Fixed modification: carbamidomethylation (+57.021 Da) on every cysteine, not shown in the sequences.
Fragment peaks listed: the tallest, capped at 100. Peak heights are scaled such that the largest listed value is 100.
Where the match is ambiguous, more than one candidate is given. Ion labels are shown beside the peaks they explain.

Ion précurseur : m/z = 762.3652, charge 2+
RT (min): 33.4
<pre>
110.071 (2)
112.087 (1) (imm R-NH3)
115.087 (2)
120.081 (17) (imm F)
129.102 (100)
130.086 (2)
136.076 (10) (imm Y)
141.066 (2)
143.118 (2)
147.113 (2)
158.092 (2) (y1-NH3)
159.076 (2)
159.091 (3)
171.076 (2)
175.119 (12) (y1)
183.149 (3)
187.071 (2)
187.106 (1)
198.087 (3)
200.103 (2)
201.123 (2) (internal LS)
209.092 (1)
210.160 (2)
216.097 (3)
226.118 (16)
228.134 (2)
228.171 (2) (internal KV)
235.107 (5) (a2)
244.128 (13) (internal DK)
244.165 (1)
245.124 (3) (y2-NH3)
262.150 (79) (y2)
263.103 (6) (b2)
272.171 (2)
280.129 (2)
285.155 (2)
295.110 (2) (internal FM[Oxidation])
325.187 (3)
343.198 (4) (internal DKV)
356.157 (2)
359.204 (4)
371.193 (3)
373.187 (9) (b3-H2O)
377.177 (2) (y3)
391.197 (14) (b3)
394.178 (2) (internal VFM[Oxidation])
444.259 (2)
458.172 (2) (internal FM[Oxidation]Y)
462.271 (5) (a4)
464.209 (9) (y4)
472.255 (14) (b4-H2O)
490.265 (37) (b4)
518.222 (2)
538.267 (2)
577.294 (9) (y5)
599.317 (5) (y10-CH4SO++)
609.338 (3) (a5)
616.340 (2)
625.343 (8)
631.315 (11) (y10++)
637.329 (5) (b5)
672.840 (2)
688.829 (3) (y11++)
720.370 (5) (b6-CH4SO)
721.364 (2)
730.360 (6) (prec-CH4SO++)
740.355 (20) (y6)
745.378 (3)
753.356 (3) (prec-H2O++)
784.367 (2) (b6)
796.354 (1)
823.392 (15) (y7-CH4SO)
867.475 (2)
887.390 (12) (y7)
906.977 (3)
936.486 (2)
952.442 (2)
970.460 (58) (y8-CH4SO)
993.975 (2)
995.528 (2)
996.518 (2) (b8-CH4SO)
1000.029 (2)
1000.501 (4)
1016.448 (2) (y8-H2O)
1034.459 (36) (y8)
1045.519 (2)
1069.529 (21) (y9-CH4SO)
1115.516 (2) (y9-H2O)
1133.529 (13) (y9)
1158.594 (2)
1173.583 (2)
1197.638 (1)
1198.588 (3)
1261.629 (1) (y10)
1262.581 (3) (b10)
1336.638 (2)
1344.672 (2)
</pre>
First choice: FDKVFM[Oxidation]YLSDSR
ID confidence: 99%
Other candidates: none in contention
Formula: C69H102N16O21S
Mass error: +2.1 ppm
Share of listed intensity explained: 68%
Bond coverage: 11 of 11
Protein: Uromodulin (UMOD, P07911)
Residues: 354-365
Organism: Homo sapiens
Order not shown by the fragments: none

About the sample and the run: The biological source of the sample is Homo sapiens. Recorded for this sample: material: urine; clinical group: healthy; extract: protein fraction (ultrafiltration retentate, digested); fraction: fraction 6; method: LC-MS/MS, Q Exactive. Fragment ions were generated by HCD.